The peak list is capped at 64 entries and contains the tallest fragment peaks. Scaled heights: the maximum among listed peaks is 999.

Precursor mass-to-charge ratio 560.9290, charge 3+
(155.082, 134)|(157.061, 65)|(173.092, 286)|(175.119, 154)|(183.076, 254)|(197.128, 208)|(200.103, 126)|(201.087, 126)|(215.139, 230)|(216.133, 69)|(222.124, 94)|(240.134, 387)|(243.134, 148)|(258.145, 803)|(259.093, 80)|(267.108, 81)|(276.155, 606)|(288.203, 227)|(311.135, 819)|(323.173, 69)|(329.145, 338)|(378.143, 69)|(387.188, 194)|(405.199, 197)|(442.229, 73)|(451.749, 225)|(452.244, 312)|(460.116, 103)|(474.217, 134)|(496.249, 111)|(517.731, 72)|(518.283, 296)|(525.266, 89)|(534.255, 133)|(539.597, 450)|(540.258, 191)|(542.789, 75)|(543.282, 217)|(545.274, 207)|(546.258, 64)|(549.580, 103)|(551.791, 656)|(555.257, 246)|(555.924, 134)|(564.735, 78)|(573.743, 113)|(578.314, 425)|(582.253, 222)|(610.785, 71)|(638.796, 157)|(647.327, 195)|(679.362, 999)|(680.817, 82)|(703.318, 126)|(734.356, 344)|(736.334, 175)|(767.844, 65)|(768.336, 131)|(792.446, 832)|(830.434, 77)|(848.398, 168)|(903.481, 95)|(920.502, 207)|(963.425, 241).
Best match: K[+57.0215]QM[+15.9949]EKDNSELEEK (prob. 35%); or KQM[+15.9949]EK[+57.0215]DNSELEEK (prob. 20%); or KQM[+15.9949]E[+57.0215]KDNSELEEK (prob. 10%); or [+57.0215]-KQM[+15.9949]EKDNSELEEK (prob. 10%)
Measured neutral mass: 1679.765 Da
Assignments under the best match:
y(2)-H2O	258.15
y(2)	276.16
parent-CH4SO³⁺	539.60
y(6)	734.36
y(4)	518.28
parent-NH3³⁺	555.26
y(8)	963.43
b(9)²⁺	582.25
y(3)	405.20
y(5)	647.33
y(3)-H2O	387.19
y(7)	848.40
b(10)²⁺	638.80
b(7)²⁺	474.22
b(11)²⁺	703.32
b(9)-NH3²⁺	573.74
b(8)²⁺	517.73
y(10)²⁺	610.79
b(12)²⁺	767.84

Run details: Taxon: Homo sapiens. Conditions of this sample: material: purified recombinant MRN complex with ATM and DNA; strain: Expi293F (expression host); treatment: BS3 crosslinking with 80 bp dsDNA, ATP and ATM; extract: in-gel trypsin digest. The protease here was trypsin. Acquisition was done on Orbitrap Exploris 480. The peak lists were processed by MaxQuant, which moves fragments of known charge to their 1+ m/z.